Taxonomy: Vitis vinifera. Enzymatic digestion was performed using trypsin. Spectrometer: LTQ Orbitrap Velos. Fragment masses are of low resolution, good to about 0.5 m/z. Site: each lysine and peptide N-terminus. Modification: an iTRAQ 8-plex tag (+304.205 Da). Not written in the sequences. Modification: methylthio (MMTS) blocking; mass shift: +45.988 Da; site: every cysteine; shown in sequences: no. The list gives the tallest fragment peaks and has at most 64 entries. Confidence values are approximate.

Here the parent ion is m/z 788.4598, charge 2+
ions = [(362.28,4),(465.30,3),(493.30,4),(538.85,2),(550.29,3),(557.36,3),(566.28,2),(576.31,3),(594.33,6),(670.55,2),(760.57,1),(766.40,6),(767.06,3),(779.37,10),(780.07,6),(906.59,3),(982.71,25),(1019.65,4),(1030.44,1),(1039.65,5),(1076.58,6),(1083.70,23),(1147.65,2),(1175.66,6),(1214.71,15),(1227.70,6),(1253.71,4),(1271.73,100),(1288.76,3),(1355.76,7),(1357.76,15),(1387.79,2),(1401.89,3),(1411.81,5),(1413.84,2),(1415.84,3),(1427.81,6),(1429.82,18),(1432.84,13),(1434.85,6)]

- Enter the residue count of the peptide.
  A total of 12 residues.

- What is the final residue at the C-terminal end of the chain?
  R, arginine.

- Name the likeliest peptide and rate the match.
  GMTPSQIGVILR
Confidence in the match: near certain

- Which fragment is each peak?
  y5 557.36
y6 670.55
y9 982.71
y10 1083.70
y11 1214.71
b1 362.28
b2 493.30
b3 594.33
b6 906.59
b7 1019.65
b8 1076.58
b9 1175.66
b10 1288.76
b11 1401.89
b3-H2O 576.31
b10-NH3 1271.73
a2 465.30
a3 566.28
precursor-H2O++ 779.37

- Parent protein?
  Small ribosomal subunit protein uS15 N-terminal domain-containing protein (VitviT2T_023490, A0ABY9DCW5), residues 44 to 55 (not unique: other genes encoding it, 2).

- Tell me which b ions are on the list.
  b1, b2, b3, b6, b7, b8, b9, b10 and b11.

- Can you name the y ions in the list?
  y5, y6, y9, y10 and y11.